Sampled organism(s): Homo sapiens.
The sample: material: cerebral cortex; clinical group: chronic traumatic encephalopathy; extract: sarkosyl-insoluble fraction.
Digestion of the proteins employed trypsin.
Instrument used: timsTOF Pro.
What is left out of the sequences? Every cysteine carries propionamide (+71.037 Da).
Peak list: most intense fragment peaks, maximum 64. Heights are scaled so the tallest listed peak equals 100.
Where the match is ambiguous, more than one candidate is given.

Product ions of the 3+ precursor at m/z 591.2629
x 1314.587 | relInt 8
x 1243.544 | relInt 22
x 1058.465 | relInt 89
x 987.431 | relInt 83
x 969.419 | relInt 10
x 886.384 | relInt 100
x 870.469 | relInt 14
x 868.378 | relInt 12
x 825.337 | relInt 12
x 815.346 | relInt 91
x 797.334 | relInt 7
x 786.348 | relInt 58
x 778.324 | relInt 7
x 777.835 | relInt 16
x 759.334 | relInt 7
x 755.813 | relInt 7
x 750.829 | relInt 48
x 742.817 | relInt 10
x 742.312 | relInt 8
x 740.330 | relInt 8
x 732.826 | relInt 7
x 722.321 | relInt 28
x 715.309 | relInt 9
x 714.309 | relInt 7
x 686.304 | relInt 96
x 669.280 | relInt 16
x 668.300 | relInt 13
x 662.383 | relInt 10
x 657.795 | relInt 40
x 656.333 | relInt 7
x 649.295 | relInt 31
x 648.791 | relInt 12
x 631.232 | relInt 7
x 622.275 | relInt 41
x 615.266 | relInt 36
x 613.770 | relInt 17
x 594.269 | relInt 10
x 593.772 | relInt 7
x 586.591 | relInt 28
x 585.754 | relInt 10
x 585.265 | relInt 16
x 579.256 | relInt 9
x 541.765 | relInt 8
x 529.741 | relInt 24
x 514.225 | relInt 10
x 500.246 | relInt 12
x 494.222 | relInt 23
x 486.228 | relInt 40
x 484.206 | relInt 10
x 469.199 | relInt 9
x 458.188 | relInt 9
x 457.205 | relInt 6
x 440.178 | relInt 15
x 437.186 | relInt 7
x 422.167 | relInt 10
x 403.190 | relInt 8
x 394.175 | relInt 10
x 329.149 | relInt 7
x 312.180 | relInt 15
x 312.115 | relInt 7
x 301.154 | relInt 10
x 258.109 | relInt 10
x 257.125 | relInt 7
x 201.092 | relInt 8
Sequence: AEAGEAGQATAEAECHR, 0.99
Elemental formula: C69H110N24O29S
Mass error: +4.4 ppm
Bonds covered: 14 of 16
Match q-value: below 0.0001
Protein: Probable bifunctional dTTP/UTP pyrophosphatase/methyltransferase protein (ASMTL, O95671)
Protein positions: 260-276
Fragment matches: 257.13 -> int(AGQ); 258.11 -> int(EAG); 312.12 -> int(CH); 312.18 -> y_2+; 329.15 -> b_4+; 440.18 -> b_5-H2O+; 458.19 -> b_5+; 469.20 -> y_3-NH3+; 486.23 -> y_3+; 494.22 -> y_8++; 529.74 -> y_9++; 585.27 -> precursor-H2O+++; 593.77 -> y_10++; 594.27 -> y_10++ isotope; 613.77 -> y_11-NH3++; 615.27 -> y_4+; 622.28 -> y_11++; 648.79 -> y_12-H2O++; 649.30 -> y_12-NH3++; 657.80 -> y_12++; 668.30 -> y_5-H2O+; 669.28 -> y_5-NH3+; 686.30 -> y_5+; 714.31 -> b_8+; 722.32 -> y_13++; 742.31 -> y_14-NH3++; 742.82 -> y_14-NH3++ isotope; 750.83 -> y_14++; 777.84 -> y_15-NH3++; 786.35 -> y_15++; 797.33 -> y_6-H2O+; 815.35 -> y_6+; 868.38 -> b_10-H2O+; 886.38 -> b_10+; 969.42 -> y_8-H2O+; 987.43 -> y_8+; 1058.47 -> y_9+; 1243.54 -> y_11+; 1314.59 -> y_12+